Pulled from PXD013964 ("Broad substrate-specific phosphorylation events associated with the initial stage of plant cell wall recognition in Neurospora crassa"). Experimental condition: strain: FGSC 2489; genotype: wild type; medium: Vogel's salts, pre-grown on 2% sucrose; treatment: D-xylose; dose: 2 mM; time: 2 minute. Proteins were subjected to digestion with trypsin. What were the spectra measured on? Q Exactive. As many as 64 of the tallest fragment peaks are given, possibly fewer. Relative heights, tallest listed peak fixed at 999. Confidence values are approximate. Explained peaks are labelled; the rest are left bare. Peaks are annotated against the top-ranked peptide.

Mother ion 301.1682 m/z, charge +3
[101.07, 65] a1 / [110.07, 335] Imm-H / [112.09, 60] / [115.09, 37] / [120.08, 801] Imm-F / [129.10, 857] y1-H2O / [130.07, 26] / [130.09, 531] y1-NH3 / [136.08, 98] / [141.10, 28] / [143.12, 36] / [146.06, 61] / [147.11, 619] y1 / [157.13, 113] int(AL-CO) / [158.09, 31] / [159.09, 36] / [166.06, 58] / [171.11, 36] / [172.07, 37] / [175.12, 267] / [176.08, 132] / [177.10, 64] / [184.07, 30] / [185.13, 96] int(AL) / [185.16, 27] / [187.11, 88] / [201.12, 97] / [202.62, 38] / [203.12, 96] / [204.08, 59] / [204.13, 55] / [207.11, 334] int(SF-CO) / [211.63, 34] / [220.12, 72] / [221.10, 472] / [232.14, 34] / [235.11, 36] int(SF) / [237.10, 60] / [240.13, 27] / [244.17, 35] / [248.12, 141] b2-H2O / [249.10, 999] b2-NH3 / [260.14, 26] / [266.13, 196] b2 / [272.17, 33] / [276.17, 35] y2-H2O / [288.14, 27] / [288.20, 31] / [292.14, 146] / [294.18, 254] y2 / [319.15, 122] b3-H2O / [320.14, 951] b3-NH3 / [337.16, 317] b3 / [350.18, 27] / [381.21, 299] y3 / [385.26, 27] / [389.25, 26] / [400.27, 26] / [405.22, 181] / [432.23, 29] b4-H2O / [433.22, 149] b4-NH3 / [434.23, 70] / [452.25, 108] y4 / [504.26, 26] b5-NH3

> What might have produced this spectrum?
QHALASFK
ID confidence: firm

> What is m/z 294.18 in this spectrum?
You are looking at y2 at m/z 294.18, which corresponds to the last 2 residues (FK), charge 1+.

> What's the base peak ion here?
The signal at m/z 249.10 corresponds to b2-NH3, namely the first 2 residues (QH), charge 1+ after loss of ammonia.